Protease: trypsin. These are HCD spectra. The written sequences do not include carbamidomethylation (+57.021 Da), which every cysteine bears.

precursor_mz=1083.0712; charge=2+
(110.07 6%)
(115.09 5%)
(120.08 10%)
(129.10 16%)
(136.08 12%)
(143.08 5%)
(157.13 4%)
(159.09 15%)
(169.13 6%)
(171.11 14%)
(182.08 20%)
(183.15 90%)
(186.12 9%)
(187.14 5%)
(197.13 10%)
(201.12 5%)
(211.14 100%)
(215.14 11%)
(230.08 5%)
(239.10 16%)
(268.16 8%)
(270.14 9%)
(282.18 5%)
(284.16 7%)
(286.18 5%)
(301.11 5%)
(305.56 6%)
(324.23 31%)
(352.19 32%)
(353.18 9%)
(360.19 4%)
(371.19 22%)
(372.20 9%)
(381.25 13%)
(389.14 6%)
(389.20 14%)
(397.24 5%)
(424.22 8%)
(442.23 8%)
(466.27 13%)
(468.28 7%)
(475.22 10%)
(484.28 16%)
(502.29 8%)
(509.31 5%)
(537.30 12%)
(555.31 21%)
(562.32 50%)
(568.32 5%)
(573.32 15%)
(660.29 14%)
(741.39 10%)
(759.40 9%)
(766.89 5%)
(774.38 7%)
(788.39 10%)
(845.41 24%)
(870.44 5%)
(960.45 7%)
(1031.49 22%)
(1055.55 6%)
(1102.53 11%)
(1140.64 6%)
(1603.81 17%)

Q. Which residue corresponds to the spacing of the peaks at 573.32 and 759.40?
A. With a residue mass of 186.08, tryptophan (W) matches the gap of 186.08.

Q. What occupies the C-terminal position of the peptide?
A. It is tyrosine (Y).

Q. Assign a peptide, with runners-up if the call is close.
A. SSITLAWGKPVYDGGAPIIGY (99%)

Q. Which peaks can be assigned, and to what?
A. 562.32 (y(5)), 352.19 (y(3)), 324.23 (internal PII), 371.19 (b(4)-H2O), 555.31 (b(6)-H2O), 182.08 (y(1)), 1603.81 (b(16)), 239.10 (y(2)), 484.28 (b(5)-H2O), 159.09 (Imm-W), 573.32 (b(6)), 389.20 (b(4)), 381.25 (internal PIIG), 136.08 (Imm-Y), 788.39 (y(15)-NH3++), 475.22 (internal PVYD), 741.39 (b(7)-H2O), 372.20 (internal WGK), 270.14 (b(3)-H2O), 759.40 (b(7)), 502.29 (b(5)), 268.16 (internal TLA-H2O), 1140.64 (b(11)), 301.11 (internal DGGA), 230.08 (internal DGG), 282.18 (internal API), 766.89 (b(15)++), 286.18 (internal TLA), 360.19 (internal PVY)

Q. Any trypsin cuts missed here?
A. Count: 0.